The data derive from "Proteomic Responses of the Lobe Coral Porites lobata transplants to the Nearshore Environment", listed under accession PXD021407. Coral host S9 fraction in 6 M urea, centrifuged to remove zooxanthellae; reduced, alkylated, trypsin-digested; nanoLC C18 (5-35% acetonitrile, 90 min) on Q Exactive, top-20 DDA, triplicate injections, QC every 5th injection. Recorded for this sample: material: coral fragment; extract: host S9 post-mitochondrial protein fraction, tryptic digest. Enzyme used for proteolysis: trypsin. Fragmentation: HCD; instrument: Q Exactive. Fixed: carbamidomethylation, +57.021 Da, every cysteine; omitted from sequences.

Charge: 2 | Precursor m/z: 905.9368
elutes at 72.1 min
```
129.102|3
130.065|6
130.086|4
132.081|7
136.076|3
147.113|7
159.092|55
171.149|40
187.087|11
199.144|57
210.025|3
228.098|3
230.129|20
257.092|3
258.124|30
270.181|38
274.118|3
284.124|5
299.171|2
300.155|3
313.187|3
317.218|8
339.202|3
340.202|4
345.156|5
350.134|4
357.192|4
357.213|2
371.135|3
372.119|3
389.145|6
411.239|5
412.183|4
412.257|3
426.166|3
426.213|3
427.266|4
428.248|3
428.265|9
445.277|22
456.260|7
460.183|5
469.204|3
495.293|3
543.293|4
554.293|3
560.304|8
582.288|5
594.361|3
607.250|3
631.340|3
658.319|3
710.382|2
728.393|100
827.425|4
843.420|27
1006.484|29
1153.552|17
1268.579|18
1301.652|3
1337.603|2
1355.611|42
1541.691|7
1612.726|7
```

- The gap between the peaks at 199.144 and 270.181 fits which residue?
  The gap is 71.037, which matches alanine (A), residue mass 71.037.

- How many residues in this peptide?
  Number of residues: 16.

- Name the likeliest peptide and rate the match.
  1. VVAWSDFYDPADQGIK - almost certain, 99%

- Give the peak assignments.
  * 728.393 = y7
* 199.144 = b2
* 159.092 = immonium W
* 1355.611 = y12
* 171.149 = a2
* 270.181 = b3
* 258.124 = internal AW
* 1006.484 = y9
* 843.420 = y8
* 445.277 = y4
* 230.129 = internal AW-CO
* 1268.579 = y11
* 1153.552 = y10
* 428.265 = a4
* 560.304 = y5
* 317.218 = y3
* 1612.726 = y14
* 456.260 = b4
* 147.113 = y1
* 1541.691 = y13
* 389.145 = internal WSD
* 460.183 = internal AWSD
* 345.156 = internal AWS
* 284.124 = internal DPA
* 582.288 = internal PADQGI
* 350.134 = internal SDF
* 412.183 = internal PADQ
* 357.192 = internal VAW
* 130.086 = y1-NH3
* 427.266 = y4-H2O
* 543.293 = b5
* 274.118 = internal WS
* 658.319 = b6
* 631.340 = y6
* 129.102 = y1-H2O
* 428.248 = y4-NH3
* 426.166 = internal DFY
* 469.204 = internal PADQG
* 136.076 = immonium Y
* 371.135 = internal WSD-H2O
* 710.382 = y7-H2O
* 299.171 = internal QGI
* 1337.603 = y12-H2O

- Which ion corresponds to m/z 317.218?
  m/z 317.218 represents y3, namely the last 3 residues (GIK), charge 1+.

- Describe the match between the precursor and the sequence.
  The mass error is +0.9 ppm, as the calculated m/z is 905.9360.

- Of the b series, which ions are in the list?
  b2, b3, b4, b5 and b6.

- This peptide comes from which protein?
  Sushi, von Willebrand factor type A, EGF and pentraxin domain-containing protein 1-like (PLOB_00021381, A0ABN8NLK2), residues 1492 to 1507.